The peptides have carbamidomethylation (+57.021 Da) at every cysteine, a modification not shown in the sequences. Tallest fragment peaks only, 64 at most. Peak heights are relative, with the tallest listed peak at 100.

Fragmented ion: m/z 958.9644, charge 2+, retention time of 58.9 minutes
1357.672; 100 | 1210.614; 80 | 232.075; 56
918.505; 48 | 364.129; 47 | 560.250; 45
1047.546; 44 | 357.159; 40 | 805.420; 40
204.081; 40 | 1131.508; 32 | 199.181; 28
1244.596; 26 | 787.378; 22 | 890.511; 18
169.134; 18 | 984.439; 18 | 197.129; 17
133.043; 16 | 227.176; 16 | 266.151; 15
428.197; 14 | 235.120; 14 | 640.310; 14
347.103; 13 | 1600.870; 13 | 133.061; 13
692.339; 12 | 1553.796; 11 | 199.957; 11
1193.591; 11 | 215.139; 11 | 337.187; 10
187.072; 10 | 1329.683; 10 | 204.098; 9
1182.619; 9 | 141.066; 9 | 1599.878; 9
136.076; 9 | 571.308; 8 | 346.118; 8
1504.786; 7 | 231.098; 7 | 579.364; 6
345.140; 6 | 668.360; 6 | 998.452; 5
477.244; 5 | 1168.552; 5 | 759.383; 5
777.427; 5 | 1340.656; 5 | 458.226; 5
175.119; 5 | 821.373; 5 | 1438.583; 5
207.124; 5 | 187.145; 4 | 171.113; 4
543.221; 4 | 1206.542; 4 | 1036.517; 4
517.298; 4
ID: LITENPHIEYFPVCAN
Match confidence: high
Also possible: n/a
Modifications: only the fixed ones
Formula: C87H129N21O26S
Calculated monoisotopic mass: 1915.9138 Da
Precursor mass error: +0.2 ppm
Bonds covered: 11 of 15
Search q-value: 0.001
Observed mass: 1915.914 Da
Cleavage: one end was not made by the enzyme
Order taken from the database: T3-N5, P12-V13
Peak annotations: y1 133.061, y2 204.098, y3 364.129, y5 560.250, b2 227.176, b5 571.308, b6 668.360, b7 805.420, b8 918.505, b9 1047.546, b10 1210.614, b11 1357.672, b13 1553.796, y2-NH3 187.072, y3-H2O 346.118, y3-NH3 347.103, y5-NH3 543.221, b10-NH3 1193.591, b11-NH3 1340.656, a2 199.181, a7 777.427, a8 890.511, a10 1182.619, a11 1329.683, PV-CO internal 169.134, IT-CO internal 187.145, PV internal 197.129, CA-CO internal 204.081, PH-CO internal 207.124, IT internal 215.139, TE internal 231.098, CA internal 232.075, PH internal 235.120, TEN internal 345.140, PVC internal 357.159, PVCA internal 428.197, ITEN internal 458.226, PHIE internal 477.244, PHIEY internal 640.310, PHIEYF internal 787.378, immonium C(cam) 133.043, immonium Y 136.076

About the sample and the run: Conditions of this sample: organism: Treponema phagedenis; material: cell pellet. Protease used: trypsin. Source instrument: Q Exactive.